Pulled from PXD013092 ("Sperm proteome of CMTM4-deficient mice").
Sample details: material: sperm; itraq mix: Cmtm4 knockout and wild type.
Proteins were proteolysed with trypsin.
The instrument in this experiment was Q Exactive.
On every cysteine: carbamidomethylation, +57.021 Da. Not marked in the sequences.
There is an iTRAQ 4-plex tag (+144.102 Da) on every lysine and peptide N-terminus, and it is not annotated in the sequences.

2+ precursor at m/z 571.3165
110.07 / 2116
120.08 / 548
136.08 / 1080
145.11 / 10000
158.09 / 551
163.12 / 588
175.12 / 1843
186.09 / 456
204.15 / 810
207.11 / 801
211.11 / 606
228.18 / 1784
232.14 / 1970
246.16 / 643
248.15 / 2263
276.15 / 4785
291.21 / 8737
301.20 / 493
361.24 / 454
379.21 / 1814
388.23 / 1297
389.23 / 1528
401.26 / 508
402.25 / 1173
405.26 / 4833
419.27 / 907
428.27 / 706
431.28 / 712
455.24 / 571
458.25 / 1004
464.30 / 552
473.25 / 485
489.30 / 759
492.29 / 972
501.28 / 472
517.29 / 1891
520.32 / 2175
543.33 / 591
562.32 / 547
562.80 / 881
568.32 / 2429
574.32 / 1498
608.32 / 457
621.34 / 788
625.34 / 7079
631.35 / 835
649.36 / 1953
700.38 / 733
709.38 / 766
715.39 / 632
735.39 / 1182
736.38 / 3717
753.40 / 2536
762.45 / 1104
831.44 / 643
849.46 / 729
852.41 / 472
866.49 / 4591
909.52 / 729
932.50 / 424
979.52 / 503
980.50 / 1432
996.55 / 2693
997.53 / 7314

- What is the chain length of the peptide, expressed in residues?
  The peptide is 7 residues long.

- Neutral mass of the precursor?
  From (m/z − 1.00728) × 2 we get 1140.618 Da.

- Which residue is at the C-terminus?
  Lysine, written K.

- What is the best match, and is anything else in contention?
  1. MLQGYNK (99%)

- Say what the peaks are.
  {"145.11": "tag ion", "291.21": "y1", "625.34": "y4", "405.26": "y2", "276.15": "b1", "866.49": "y6", "736.38": "y5-17", "753.40": "y5", "568.32": "y3", "248.15": "a1", "517.29": "b3", "389.23": "b2", "574.32": "b4", "388.23": "y2-17", "136.08": "Y immonium", "562.80": "precursor-17^2+", "489.30": "a3", "849.46": "y6-17", "158.09": "internal QG-28", "562.32": "precursor-18^2+", "608.32": "y4-17", "186.09": "internal QG", "361.24": "a2"}

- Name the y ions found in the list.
  y1, y2, y3, y4, y5 and y6.

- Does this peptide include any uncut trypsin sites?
  None.